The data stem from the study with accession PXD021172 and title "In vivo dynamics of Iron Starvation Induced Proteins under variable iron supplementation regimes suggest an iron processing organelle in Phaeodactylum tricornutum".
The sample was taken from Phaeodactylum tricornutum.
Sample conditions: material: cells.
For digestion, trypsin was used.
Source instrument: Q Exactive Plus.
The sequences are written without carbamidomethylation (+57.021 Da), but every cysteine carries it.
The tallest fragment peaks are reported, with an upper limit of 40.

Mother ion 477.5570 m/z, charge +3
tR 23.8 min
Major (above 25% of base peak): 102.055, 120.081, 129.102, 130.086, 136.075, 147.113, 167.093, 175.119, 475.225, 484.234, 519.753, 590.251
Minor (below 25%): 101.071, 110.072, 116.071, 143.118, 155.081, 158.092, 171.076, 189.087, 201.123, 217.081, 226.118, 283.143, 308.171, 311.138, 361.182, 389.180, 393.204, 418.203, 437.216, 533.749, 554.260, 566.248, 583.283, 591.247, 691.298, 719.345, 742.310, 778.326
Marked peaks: 175.119 = y1 +R, 361.182 = y3 +GE, 418.203 = y4 +G, 475.225 = y5 +G, 590.251 = y6 +D, 691.298 = y7 +T, 778.326 = y8 +S, 554.260 = b4, 158.092 = y1-NH3, 226.118 = b2-H2O, 389.180 = b3-H2O, 171.076 = internal ST-H2O, 189.087 = internal ST, 217.081 = internal TD, 283.143 = internal YF-CO, 311.138 = internal YF, 102.055 = E immonium, 120.081 = F immonium, 136.075 = Y immonium
Best match: DKYFVSTDGGGER - 99%
Chemical formula: C61H91N17O23
Theoretical neutral mass: 1429.6474 Da
Precursor mass error: +1.3 ppm
Intensity explained: 51%
Cleavages seen: 8 of 12
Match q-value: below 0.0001
Organism: Phaeodactylum tricornutum
Residues whose order the peaks leave open: D1-F4, G11-E12